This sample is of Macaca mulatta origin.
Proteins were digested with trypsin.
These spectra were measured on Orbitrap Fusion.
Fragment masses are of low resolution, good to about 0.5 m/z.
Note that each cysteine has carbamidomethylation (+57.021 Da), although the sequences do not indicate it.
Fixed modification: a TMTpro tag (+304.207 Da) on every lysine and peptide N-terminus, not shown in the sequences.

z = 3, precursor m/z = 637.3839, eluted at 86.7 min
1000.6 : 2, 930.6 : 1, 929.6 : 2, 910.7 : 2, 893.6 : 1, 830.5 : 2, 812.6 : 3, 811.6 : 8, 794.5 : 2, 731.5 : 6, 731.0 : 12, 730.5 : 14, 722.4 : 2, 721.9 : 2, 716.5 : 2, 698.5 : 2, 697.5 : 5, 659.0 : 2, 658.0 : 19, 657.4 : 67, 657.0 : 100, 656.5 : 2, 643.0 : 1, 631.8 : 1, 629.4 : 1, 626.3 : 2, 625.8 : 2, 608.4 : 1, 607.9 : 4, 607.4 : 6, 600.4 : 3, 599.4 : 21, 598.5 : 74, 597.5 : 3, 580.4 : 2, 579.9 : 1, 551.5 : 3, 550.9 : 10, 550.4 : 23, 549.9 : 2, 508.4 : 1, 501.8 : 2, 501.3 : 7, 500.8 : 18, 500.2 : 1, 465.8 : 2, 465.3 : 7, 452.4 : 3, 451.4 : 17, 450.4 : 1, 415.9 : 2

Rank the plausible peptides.
* GSPAVNVAVNVFK [0.99]

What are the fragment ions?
{"451.4": "y1", "598.5": "y2", "697.5": "y3", "811.6": "y4", "716.5": "b5", "465.3": "b7^2", "500.8": "b8^2", "550.4": "b9^2", "607.4": "b10^2", "657.0": "b11^2", "730.5": "b12^2", "580.4": "y2-H2O", "452.4": "y1 iso1", "698.5": "y3 iso1"}

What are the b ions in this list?
b5, b7, b8, b9, b10, b11 and b12.

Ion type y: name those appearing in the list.
y1, y2, y3 and y4.

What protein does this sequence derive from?
Transthyretin (TTR, A0A5F8AU90), residues 44 to 56; it is shared, with other genes numbering 1.

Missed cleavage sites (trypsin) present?
There are none.